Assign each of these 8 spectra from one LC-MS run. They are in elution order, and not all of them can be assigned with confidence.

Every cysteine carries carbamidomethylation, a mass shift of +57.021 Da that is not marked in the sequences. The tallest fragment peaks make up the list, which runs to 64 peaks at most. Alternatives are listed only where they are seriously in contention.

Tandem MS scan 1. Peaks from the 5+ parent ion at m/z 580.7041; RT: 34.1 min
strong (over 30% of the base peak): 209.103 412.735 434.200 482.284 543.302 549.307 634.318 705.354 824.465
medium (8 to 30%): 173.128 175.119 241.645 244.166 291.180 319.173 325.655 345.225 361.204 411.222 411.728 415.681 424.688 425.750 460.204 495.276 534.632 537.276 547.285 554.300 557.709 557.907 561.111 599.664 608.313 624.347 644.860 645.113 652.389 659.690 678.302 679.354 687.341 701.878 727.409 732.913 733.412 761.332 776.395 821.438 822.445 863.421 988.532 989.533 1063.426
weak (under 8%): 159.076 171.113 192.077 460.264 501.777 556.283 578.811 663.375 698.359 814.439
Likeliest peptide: AHSAQIAKPIRPGHYPASS[+79.9663]PTAVHAVR
Probability correct: 0.55
Other candidates: AHSAQIAKPIRPGHY[+79.9663]PASSPTAVHAVR (0.35); AHSAQIAKPIRPGHYPAS[+79.9663]SPTAVHAVR (0.05)
Fragment matches, assuming the first: y1 (175.119), b2 (209.103), y4++ (241.645), y5++ (291.180), y3 (345.225), y8++ (425.750), y9-H3PO4++ (460.264), y4 (482.284), b15+++ (543.302), precursor-H3PO4^5 (561.111), b6 (608.313), y6 (652.389), b7 (679.354), y19+++ (698.359), b14++ (732.913), b14++ iso1 (733.412), b15++ (814.439)

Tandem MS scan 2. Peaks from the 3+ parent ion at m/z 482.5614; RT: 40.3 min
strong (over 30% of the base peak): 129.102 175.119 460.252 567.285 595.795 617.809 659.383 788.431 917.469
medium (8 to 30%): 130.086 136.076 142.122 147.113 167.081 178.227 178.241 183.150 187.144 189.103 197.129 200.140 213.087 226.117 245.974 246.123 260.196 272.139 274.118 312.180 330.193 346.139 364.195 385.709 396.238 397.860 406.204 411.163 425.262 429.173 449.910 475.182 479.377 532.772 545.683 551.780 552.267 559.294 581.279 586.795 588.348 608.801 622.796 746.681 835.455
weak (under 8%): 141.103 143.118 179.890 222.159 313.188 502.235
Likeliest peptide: ITS[+79.9663]FEEAKGLDR
Probability correct: 0.85
Other candidates: IT[+79.9663]SFEEAKGLDR (0.10)
Elemental formula: C59H97N16O24P; Monoisotopic mass: 1444.6599 Da; Error: +1.7 ppm; Matched intensity: 38%; Bonds covered: 7 of 11; Residues whose order the peaks leave open: I1-S3, G9-D11
Fragment matches, assuming the first: y1 (175.119), a2 (187.144), b2-H2O (197.129), y6++ (330.193), y7-H2O++ (385.709), y4 (460.252), y9++ (532.772), y10-H3PO4++ (567.285), y5 (588.348), y11-H3PO4++ (617.809), y6 (659.383), y7 (788.431), y8 (917.469)

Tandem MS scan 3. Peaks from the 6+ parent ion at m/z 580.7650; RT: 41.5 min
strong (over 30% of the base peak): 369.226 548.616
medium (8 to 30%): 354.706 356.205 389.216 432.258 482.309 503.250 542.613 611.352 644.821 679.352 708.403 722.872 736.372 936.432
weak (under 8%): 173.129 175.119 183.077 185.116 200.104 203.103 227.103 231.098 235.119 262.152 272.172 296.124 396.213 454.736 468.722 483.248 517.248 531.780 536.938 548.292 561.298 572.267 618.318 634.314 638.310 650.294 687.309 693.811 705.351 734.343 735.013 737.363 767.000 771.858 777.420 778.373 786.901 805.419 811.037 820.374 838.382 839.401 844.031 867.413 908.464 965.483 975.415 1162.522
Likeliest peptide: APHWTSASLTEAAAHPHS[+79.9663]PEM[+15.9949]KDQGGAGEGLSR
Probability correct: 0.50
Other candidates: APHWTSASLT[+79.9663]EAAAHPHSPEM[+15.9949]KDQGGAGEGLSR (0.05)
Fragment matches, assuming the first: y1 (175.119), y2 (262.152), y4 (432.258), y5 (561.298), y6 (618.318), y22+++ (767.000), b8-H2O (820.374), b8 (838.382)

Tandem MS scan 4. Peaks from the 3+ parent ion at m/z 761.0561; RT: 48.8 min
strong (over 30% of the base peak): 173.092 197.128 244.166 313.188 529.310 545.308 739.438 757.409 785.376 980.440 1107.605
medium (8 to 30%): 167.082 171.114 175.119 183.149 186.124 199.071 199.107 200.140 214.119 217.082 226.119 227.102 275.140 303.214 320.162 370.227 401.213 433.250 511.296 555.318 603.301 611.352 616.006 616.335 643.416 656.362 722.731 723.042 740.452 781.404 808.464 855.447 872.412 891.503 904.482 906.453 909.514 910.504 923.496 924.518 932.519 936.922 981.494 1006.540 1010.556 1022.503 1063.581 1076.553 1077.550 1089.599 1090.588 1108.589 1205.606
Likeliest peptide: TAFPSKLETTPTTS[+79.9663]PLPERK
Probability correct: 0.90
Elemental formula: C98H162N25O35P; Monoisotopic mass: 2280.1403 Da; Error: +2.7 ppm; Matched intensity: 40%; Bonds covered: 7 of 19; Residues whose order the peaks leave open: T1-A2, P4-T10, P11-T13, P15-L16, P17-E18, R19-K20
Fragment matches: b2 (173.092), y2 (303.214), y5-NH3++ (313.188), b3 (320.162), y6++ (370.227), y4-H2O (511.296), y4 (529.310), internal PSKLE (555.318), y10++ (603.301), internal PSKLET (656.362), y6 (739.438), y7-H3PO4 (808.464), y7 (906.453), y8-H3PO4 (909.514), y17-H3PO4++ (932.519), y17++ (981.494), y9-H3PO4 (1010.556), b10 (1076.553), b10 iso1 (1077.550), y10-H3PO4 (1107.605), y10 (1205.606)

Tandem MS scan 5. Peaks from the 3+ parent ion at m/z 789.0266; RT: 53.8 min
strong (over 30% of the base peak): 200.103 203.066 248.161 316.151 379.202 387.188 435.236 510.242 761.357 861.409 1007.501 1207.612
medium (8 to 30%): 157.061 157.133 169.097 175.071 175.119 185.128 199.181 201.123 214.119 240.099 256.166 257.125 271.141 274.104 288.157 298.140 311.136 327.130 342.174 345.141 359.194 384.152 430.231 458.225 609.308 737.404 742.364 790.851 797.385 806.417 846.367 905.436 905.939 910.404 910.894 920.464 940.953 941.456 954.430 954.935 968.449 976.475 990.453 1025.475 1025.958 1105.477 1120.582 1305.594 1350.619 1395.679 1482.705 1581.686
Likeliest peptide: SDIAAAQQSGMSLSNS[+79.9663]KVMMTK
Probability correct: 0.95
Elemental formula: C92H162N27O37PS3; Monoisotopic mass: 2364.0525 Da; Error: +2.3 ppm; Matched intensity: 71%; Bonds covered: 12 of 21; Residues whose order the peaks leave open: S1-D2, A6-Q8, S9-M11, S12-L13, S14-S16, T21-K22
Fragment matches: internal IA-CO (157.133), a2 (175.071), internal IA (185.128), internal AQ (200.103), internal SL (201.123), b2 (203.066), internal AAA (214.119), y2 (248.161), internal IAA (256.166), internal QQ (257.125), internal AAQ (271.141), a3 (288.157), b3-H2O (298.140), b3 (316.151), a4 (359.194), y3 (379.202), b4 (387.188), a5 (430.231), b5 (458.225), y4 (510.242), y5 (609.308), y6 (737.404), y14++ (790.851), y7-H3PO4 (806.417), y15-NH3++ (846.367), y17-H3PO4++ (905.436), y17-H3PO4++ iso1 (905.939), y16-NH3++ (910.404), y8-H3PO4 (920.464), y18-H3PO4++ (940.953), y18-H3PO4++ iso1 (941.456), y17++ (954.430), y17++ iso1 (954.935), y19-H3PO4++ (976.475), y9-H3PO4 (1007.501), y19++ (1025.475), y9 (1105.477), y10-H3PO4 (1120.582), y11-H3PO4 (1207.612), y11 (1305.594), y13-H3PO4 (1395.679), y14-H3PO4 (1482.705)

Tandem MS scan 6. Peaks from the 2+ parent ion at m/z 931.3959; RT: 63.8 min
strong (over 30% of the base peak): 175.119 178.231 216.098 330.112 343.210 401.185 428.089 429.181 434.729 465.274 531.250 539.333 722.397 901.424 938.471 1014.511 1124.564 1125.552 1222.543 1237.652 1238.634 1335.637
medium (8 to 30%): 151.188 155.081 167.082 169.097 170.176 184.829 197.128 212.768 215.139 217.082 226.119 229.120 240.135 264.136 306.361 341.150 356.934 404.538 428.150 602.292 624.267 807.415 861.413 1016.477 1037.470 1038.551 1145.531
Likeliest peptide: S[+79.9663]MEVLSVTDGGS[+79.9663]PVPAR
Probability correct: 0.99
Elemental formula: C71H122N20O32P2S; Monoisotopic mass: 1860.7730 Da; Error: +2.3 ppm; Matched intensity: 48%; Bonds covered: 6 of 16; Residues whose order the peaks leave open: S1-E3, S6-S12, P13-V14, P15-A16
Fragment matches: internal PA (169.097), y1 (175.119), internal PV (197.128), internal TD (217.082), internal EV (229.120), b3-H3PO4 (330.112), y3 (343.210), b3 (428.089), b4-H3PO4 (429.181), y5 (539.333), y8-H3PO4 (722.397), y10-H3PO4 (938.471), y12-H3PO4 (1124.564), y12 (1222.543), y13-H3PO4 (1237.652), y13 (1335.637)

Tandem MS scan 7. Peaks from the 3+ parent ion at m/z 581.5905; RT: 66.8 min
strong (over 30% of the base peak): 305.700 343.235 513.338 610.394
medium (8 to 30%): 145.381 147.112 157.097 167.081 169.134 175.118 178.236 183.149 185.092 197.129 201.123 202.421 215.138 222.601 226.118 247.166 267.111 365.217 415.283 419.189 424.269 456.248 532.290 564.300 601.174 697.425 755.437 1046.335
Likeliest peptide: FS[+79.9663]IGSDEDDSPGLPVK
Probability correct: 0.60
Other candidates: FSIGS[+79.9663]DEDDSPGLPVK (0.30)
Fragment matches, assuming the first: y1 (147.112), internal SP-CO (157.097), internal SP-H2O (167.081), internal PV-CO (169.134), internal SP (185.092), internal PV (197.129), y6++ (305.700), y3 (343.235), internal PGLP (365.217), y5 (513.338), y6 (610.394), y7 (697.425), b9 (1046.335)

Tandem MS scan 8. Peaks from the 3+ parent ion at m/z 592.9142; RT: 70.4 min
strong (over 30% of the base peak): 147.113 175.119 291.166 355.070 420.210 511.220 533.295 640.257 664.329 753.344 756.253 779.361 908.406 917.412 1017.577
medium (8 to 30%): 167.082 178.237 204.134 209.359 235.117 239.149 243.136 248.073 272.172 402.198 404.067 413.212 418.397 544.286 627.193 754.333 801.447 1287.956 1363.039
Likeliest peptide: T[+79.9663]TTNEELEDMLESGK
Probability correct: 0.40
Other candidates: TT[+79.9663]TNEELEDMLESGK (0.35); TTT[+79.9663]NEELEDMLESGK (0.25)
Fragment matches, assuming the first: y1 (147.113), y2 (204.134), internal EL (243.136), y3 (291.166), y4-H2O (402.198), y4 (420.210), y5 (533.295), b5 (627.193), y6 (664.329), b6 (756.253), y7 (779.361), y8 (908.406)

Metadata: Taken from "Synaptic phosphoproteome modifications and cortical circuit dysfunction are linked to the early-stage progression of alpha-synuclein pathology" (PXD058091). Sample source (organism): Mus musculus. Sample conditions: strain: C57; material: sensorimotor cortex homogenate; treatment: alpha-synuclein preformed fibrils; time: 3 months post-injection; extract: phosphopeptide enrichment (PolyMAC). The enzyme used for digestion was trypsin. Spectra were recorded on Orbitrap Fusion Lumos using HCD fragmentation.